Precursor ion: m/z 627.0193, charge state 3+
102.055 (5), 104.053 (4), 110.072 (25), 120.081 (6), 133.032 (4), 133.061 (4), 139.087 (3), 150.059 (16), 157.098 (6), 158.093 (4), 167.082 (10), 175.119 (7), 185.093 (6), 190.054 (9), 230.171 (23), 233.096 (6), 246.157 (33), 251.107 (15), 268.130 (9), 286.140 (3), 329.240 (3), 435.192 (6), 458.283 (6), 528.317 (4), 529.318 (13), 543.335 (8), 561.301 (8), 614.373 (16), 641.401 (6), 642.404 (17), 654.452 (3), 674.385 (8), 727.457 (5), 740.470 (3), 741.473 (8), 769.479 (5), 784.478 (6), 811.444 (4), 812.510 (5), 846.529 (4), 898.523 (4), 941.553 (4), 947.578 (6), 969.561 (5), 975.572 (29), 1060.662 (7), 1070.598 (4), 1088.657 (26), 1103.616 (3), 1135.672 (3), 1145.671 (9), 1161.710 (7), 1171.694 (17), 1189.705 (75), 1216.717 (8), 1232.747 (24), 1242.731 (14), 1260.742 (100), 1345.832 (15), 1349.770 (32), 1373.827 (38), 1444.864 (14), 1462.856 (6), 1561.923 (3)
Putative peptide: [TMT6plex]-MQK[TMT6plex]EITALAPSTM
Confidence: 99%
Formula: C76[13C]8H145N17[15N]2O24S2; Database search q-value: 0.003; Measured neutral mass: 1878.036 Da; Specificity: one end was not made by the enzyme
Marked peaks: immonium E (102.055), immonium M (104.053), y1+ (150.059), int PS-CO (157.098), int PS-H2O (167.082), int PS (185.093), intact tag (230.171), y2-H2O+ (233.096), y2+ (251.107), int PST-H2O (268.130), int PST (286.140), y4+ (435.192), b3+ (846.529), a4+ (947.578), b4+ (975.572), a5+ (1060.662), b5+ (1088.657), a6+ (1161.710), b6-H2O+ (1171.694), b6+ (1189.705), a7+ (1232.747), b7-H2O+ (1242.731), b7+ (1260.742), a8+ (1345.832), b8+ (1373.827), b9+ (1444.864)

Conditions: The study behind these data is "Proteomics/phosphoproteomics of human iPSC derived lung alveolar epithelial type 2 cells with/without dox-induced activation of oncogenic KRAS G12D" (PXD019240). Species of origin: Homo sapiens. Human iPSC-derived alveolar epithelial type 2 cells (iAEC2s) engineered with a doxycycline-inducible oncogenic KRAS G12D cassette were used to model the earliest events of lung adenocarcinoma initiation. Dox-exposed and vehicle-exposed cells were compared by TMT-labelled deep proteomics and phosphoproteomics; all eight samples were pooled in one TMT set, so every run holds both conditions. Sample conditions: strain: iPSC line with NKX2-1 GFP and SFTPC tdTomato reporters; material: iPSC-derived alveolar epithelial type 2 cells; genotype: doxycycline-inducible KRAS G12D in AAVS1; extract: whole proteome; tmt mix: doxycycline vs vehicle. Digestion was done with trypsin. Acquisition was done on Q Exactive HF-X. The software merged each recognised isotope cluster into one peak at charge 1.